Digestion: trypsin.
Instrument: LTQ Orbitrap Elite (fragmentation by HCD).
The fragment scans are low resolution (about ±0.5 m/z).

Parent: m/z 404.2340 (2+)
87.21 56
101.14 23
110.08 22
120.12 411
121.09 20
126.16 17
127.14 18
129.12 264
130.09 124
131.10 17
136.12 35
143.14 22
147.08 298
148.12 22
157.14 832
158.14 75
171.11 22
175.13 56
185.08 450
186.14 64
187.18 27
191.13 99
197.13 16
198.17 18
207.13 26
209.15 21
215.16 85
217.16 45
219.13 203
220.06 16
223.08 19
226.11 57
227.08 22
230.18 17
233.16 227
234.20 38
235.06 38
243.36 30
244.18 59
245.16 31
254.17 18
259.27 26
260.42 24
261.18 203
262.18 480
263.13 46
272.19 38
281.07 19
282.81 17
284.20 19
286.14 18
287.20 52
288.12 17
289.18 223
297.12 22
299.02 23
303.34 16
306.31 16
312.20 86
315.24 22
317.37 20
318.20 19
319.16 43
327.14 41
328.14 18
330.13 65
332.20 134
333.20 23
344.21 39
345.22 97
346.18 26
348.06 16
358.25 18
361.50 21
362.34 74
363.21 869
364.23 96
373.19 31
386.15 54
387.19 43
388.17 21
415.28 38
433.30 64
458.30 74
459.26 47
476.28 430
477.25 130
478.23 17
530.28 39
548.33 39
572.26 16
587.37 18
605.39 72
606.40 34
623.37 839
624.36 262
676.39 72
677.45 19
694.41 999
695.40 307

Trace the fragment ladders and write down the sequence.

From precursor m/z 404.2340 and charge 2+, the neutral mass comes to 806.453 Da.

Starting from water plus a proton (19.018), the y series reads from the C-terminus:
y1 147.08: +128.06 = K/Q
y2 262.18: +115.10 = D
y3 363.21: +101.03 = T
y4 476.28: +113.07 = L/I
y5 623.37: +147.09 = F
y6 694.41: +71.04 = A
Whole peptide (MH+) minus the last y ion: 113.05 = L/I

b series, N-terminal residue first, counted from a proton (1.007):
b2 185.08: +184.07 = tentatively A + L/I, or P + S, order unknown
b3 332.20: +147.12 = F

The peptide IAFLTDK is the match, with a theoretical mass of 806.454 Da. Caveat: nothing in these steps tells L from I or K from Q.

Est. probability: 99%
Peak identities:
ion	m/z
y1 +K	147.08
y2 +D	262.18
y3 +T	363.21
y4 +L	476.28
y5 +F	623.37
y5 2+	312.20
y6 +A	694.41
b2 +IA	185.08
b3 +F	332.20
y1-H2O	129.12
y2-H2O	244.18
y3-H2O	345.22
y4-H2O	458.30
y5-H2O	605.39
y6-H2O	676.39
a2	157.14
imm. F	120.12
y3 isotope	364.23
y4 isotope	477.25
y5 isotope	624.36
y6 isotope	695.40